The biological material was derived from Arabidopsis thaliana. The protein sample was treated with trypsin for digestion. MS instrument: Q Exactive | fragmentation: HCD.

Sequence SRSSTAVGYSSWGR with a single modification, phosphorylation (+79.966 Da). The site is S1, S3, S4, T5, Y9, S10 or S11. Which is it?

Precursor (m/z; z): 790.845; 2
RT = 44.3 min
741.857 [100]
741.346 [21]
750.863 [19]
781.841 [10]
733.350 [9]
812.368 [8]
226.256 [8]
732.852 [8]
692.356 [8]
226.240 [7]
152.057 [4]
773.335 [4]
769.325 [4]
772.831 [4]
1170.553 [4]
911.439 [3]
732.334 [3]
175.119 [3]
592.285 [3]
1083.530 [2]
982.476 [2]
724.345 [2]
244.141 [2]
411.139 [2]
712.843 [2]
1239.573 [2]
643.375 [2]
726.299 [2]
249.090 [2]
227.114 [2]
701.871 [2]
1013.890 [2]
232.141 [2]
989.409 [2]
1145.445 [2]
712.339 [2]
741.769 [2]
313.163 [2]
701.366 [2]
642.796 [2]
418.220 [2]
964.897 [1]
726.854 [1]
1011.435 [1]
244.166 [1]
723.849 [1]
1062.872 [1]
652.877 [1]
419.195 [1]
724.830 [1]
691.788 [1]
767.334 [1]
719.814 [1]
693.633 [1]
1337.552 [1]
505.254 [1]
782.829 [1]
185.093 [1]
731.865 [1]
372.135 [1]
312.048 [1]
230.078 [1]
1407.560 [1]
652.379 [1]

Localized to S3: SRS(ph)STAVGYSSWGR. The modification must be on S3, not on S4, to fit b3 at 411.139 and y11 at 1170.553. With the modification on S3 there is a fit to b2 at 244.141 and y12 at 1337.552; with it on S1 there is not. What is seen for b3 at 411.139, y10 at 1083.530 and y11 at 1170.553 fits S3 and does not fit T5.

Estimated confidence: high
Fragment ions:
175.119,y1
232.141,y2
418.220,y3
505.254,y4
592.285,y5
812.368,y7
911.439,y8
982.476,y9
1083.530,y10
1170.553,y11
1337.552,y12
244.141,b2
411.139,b3
769.325,b7
989.409,b9
1239.573,y12-H3PO4
227.114,b2-NH3
313.163,b3-H3PO4
741.857,precursor-H3PO4^2
781.841,precursor-H2O^2